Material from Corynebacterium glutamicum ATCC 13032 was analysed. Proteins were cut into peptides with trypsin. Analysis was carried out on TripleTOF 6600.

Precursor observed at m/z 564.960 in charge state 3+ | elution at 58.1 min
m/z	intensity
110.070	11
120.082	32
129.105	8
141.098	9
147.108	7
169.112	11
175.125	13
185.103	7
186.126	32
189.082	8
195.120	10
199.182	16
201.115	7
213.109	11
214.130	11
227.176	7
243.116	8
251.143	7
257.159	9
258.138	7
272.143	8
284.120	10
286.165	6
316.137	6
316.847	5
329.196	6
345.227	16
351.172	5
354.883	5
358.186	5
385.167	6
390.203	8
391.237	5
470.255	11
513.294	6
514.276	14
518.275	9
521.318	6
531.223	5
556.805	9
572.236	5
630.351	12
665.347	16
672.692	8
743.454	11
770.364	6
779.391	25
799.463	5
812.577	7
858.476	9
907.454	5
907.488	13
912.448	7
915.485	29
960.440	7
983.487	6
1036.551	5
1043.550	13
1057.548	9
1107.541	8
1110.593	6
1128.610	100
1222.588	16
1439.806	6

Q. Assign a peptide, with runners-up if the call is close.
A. LLFPDAEKNFQSGAR, probability 99%

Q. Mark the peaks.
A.
120.082 imm. F
199.182 a2
227.176 b2
390.203 y4
518.275 y5
665.347 y6
779.391 y7
907.488 y8
1107.541 y10
1222.588 y11

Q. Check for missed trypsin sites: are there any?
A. 1; cleavage was missed after K8.